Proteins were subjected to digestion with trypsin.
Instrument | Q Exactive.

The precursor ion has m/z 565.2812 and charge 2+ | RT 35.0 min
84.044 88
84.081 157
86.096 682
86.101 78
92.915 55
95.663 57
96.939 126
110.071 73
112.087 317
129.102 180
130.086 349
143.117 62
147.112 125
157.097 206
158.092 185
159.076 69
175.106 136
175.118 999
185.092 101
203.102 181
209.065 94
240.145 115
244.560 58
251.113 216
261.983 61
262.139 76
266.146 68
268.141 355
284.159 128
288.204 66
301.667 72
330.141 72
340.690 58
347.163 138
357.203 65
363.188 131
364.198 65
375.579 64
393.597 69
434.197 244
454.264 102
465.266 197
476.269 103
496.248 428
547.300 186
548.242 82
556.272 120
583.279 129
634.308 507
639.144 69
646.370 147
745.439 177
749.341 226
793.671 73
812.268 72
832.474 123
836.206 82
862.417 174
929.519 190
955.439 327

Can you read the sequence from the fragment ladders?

The precursor at m/z 565.2812, charge 2+, has a neutral mass of 1128.548 Da.

In the y series, reading runs from the C-terminus and begins at water plus a proton (19.018):
y1 175.118: +156.100 = R
y3 347.163: +172.045 = a mass that would fit D + G
y4 434.197: +87.034 = S
y6 634.308: +200.111 = a mass that would fit L/I + S, or T + V
y7 749.341: +115.033 = D
y8 862.417: +113.076 = L/I
The whole peptide (MH+) lies 267.14 above the last y ion, matching a gap (residues unknown)

b ladder as read from the N-terminus, with a proton (1.007) as the base:
b 268.141: +267.134 = a gap (residues unknown)
b 496.248: +228.107 = a mass that would fit D + L/I, or E + V, or M + P
b 583.279: +87.031 = S
b 955.439: +372.160 = maybe W + W
Interval from the last b ion to the full peptide (MH+ less H2O): 156.11 = R

Across the two ladders, b 583.279 to the complement of y 434.197: 113.09 = L/I

Partial sequence: [267.134 Da]LDSLS[172.045 Da]R. Any L could be I.

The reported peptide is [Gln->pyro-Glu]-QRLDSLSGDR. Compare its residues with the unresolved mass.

- [Gln->pyro-Glu]-QR: calculated 267.133, observed 267.134
- GD: calculated 172.048, observed 172.045
Whole peptide: calculated 1128.552 Da, measured 1128.548.

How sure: firm
Interpreted peaks: 175.12 (y1) | 347.16 (y3) | 434.20 (y4) | 634.31 (y6) | 749.34 (y7) | 862.42 (y8) | 268.14 (b2) | 496.25 (b4) | 583.28 (b5) | 955.44 (b9) | 158.09 (y1-NH3) | 330.14 (y3-NH3) | 251.11 (b2-NH3) | 364.20 (b3-NH3) | 84.04 (a1) | 240.15 (a2) | 556.27 (parent-H2O^2) | 86.10 (imm. L/I) | 112.09 (imm. R-NH3)